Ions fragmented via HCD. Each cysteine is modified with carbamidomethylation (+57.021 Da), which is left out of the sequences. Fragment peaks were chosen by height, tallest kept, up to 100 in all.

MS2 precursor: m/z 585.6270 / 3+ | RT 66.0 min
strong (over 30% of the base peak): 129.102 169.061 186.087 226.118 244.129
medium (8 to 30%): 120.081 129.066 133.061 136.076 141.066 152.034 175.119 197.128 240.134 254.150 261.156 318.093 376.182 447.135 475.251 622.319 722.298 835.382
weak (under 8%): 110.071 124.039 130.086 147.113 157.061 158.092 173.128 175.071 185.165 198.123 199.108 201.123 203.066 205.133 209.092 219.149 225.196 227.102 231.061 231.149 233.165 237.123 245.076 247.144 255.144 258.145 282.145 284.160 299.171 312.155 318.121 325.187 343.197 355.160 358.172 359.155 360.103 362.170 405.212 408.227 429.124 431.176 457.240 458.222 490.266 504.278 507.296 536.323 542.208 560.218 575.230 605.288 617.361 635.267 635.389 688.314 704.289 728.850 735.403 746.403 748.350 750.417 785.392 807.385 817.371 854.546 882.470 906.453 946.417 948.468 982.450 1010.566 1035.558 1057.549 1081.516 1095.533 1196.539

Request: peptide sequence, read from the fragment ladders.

The 3+ precursor at m/z 585.6270 corresponds to a neutral mass of 1753.859 Da.

In the y series, reading runs from the C-terminus and begins at water plus a proton (19.018):
y1 133.061: +114.043 = N
y2 261.156: +128.095 = K
y3 376.182: +115.026 = D
y4 475.251: +99.069 = V
y5 622.319: +147.068 = F
y6 735.403: +113.084 = L/I
y7 882.470: +147.067 = F
y8 1010.566: +128.096 = K
How far from the last y ion to MH+? 744.30 = an open gap

b series | from N-terminus | start H+ (1.007):
b2 186.087: +185.080 = a gap, perhaps A + N, or G + Q
b3 299.171: +113.084 = L/I

Given the precursor mass, the b ion at 299.171 and the y ion at 1010.566 break bonds that are 446.14 apart: an open gap

That gives <185.080>L<446.14>KFLFVDKN; these steps do not settle the rest. Leu and Ile weigh the same, so both are written L.

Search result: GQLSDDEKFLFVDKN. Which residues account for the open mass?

GQ weighs 185.080, for the gap of 185.080.
SDDE weighs 446.129, for the gap of 446.14.
Total: 1753.852 Da calculated, 1753.859 Da from the precursor.

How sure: 99%
Ion assignments:
120.081: Imm-F
133.061: y1+
158.092: a2+
169.061: b2-NH3+
173.128: internal-LS-CO
175.071: internal-SD-CO
186.087: b2+
201.123: internal-LS
203.066: internal-SD
219.149: internal-FV-CO
231.061: internal-DD
240.134: internal-EK-H2O
244.129: y2-NH3+
245.076: internal-DE
247.144: internal-FV
258.145: internal-EK
261.156: y2+
282.145: b3-NH3+
299.171: b3+
318.093: internal-SDD
343.197: internal-VDK
358.172: y3-H2O+
359.155: y3-NH3+
360.103: internal-DDE
362.170: internal-FVD
376.182: y3+
405.212: internal-EKF
408.227: internal-FLF
431.176: internal-LSDD
447.135: internal-SDDE
457.240: y4-H2O+
458.222: y4-NH3+
475.251: y4+
490.266: internal-FVDK
507.296: internal-FLFV
536.323: internal-KFLF
605.288: y5-NH3+
622.319: y5+
728.850: y12++
735.403: y6+
785.392: y13++
882.470: y7+
1010.566: y8+